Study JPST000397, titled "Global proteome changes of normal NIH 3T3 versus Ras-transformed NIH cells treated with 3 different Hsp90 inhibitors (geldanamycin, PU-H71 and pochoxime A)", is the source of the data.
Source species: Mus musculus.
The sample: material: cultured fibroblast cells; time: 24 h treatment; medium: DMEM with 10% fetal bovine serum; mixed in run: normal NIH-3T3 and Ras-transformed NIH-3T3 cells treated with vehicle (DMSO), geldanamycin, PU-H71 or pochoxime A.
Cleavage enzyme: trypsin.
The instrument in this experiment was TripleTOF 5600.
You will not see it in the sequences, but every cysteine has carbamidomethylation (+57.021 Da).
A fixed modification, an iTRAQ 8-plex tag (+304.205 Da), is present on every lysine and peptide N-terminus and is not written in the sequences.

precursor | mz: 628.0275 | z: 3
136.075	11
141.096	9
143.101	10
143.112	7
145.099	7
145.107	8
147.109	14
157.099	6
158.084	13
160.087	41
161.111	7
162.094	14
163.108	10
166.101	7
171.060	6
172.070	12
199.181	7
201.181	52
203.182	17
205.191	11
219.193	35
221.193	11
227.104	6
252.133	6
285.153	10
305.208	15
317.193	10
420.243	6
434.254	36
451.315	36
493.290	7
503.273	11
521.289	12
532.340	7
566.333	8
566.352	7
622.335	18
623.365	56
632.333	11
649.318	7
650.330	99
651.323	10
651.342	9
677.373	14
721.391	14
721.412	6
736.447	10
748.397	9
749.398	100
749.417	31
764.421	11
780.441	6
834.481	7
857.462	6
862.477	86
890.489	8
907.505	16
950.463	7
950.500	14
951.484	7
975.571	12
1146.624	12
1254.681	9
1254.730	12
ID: ESEVLIGNLGDK 99%
PTMs: only the fixed ones; Elemental formula: C68[13C]14H140N20[15N]2O27; Error: -3.3 ppm; Explained intensity: 51%; Bonds covered: 10 of 11; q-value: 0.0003; Source protein: Exocyst complex component 4 (Exoc4, O35382); Location: 683-694; Organism: Mus musculus; Stretches of unproven order: G7-N8
Fragment ions: b4 749.398, b3 650.330, b5 862.477, y3 623.365, y1 451.315, b1 434.254, a3 622.335, y6 907.505, int. GN 172.070, b6 975.571, b2 521.289, b8 1146.624, b2-H2O 503.273, int. IGN 285.153, y4 736.447, y6-NH3 890.489, y2 566.352, a5 834.481, a2 493.290